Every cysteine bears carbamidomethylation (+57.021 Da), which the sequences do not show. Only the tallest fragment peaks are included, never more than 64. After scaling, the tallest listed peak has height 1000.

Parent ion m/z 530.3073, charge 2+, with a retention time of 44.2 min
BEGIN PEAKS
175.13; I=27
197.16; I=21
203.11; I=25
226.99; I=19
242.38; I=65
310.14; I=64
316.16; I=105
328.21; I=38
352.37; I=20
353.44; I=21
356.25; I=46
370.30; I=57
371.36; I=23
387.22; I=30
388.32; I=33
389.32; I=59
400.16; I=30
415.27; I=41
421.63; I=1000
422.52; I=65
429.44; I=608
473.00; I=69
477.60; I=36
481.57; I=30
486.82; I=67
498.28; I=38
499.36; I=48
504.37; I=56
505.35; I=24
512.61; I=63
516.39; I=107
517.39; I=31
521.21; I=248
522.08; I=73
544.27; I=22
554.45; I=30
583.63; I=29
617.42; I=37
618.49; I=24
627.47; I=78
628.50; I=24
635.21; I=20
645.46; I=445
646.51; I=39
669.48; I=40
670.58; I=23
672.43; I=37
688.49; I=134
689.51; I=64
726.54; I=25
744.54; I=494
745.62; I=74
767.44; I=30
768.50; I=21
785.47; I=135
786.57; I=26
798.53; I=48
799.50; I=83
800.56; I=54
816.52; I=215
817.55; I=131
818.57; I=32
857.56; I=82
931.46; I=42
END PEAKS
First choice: SDIVEQLKK (near certain)
Theoretical neutral mass: 1058.5972 Da | Error: +2.7 ppm | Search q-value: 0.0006 | Precursor neutral mass: 1058.600 Da
Matched peaks:
m/z 175.13: a2
m/z 203.11: b2
m/z 316.16: b3
m/z 370.30: y3-H2O
m/z 388.32: y3
m/z 415.27: b4
m/z 429.44: y7++
m/z 499.36: y4-NH3
m/z 516.39: y4
m/z 517.39: y4 isotope
m/z 521.21: precursor-H2O++
m/z 544.27: b5
m/z 627.47: y5-H2O
m/z 645.46: y5
m/z 646.51: y5 isotope
m/z 672.43: b6
m/z 726.54: y6-H2O
m/z 744.54: y6
m/z 745.62: y6 isotope
m/z 767.44: b7-H2O
m/z 785.47: b7
m/z 786.57: b7 isotope
m/z 857.56: y7

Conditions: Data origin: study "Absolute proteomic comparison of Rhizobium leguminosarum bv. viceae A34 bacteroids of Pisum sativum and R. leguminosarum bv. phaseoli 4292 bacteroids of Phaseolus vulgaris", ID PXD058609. Bacteroid proteomes of near isogenic Rhizobium leguminosarum strains were compared between pea nodules (bv. viciae A34) and common bean nodules (bv. phaseoli 4292). Absolute protein abundance was measured with a Hi3 spike-in standard, using three biological replicates each run three times. Digested with trypsin. Fragmentation: CID; instrument: LTQ Orbitrap. Fragments were measured at unit resolution, so match them within 0.5 m/z.